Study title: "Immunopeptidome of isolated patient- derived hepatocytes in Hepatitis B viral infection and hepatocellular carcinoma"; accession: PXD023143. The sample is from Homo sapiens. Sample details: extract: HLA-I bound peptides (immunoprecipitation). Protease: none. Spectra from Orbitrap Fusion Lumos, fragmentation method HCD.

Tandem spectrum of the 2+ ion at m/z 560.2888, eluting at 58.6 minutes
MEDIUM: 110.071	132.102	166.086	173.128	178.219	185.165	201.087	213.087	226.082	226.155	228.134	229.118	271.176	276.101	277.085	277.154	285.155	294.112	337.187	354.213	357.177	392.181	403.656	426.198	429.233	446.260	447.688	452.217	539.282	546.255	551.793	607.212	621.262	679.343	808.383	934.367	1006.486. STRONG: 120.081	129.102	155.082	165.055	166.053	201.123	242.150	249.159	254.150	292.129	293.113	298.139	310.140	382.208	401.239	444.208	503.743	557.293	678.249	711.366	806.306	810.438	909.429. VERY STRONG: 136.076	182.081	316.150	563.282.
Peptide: LSDLQPGVQY (confidence 99%)
Molecular formula: C50H78N12O17; Theoretical neutral mass: 1118.5608 Da; Cleavages seen: 8 of 9; Species: Homo sapiens; Observed mass: 1118.563 Da; Residues whose order the peaks leave open: P6-G7
Peak identities:
182.08  y1+
310.14  y2+
563.28  y5+
1006.49  y9+
201.12  b2+
316.15  b3+
429.23  b4+
557.29  b5+
711.37  b7+
810.44  b8+
292.13  y2-H2O+
293.11  y2-NH3+
392.18  y3-NH3+
546.26  y5-NH3+
298.14  b3-H2O+
539.28  b5-H2O+
173.13  a2+
401.24  a4+
155.08  int(PG)
228.13  int(VQ)
229.12  int(DL)
242.15  int(LQ)
254.15  int(PGV)
285.16  int(GVQ)
357.18  int(DLQ)
382.21  int(QPGV)
444.21  int(SDLQ)
136.08  imm(Y)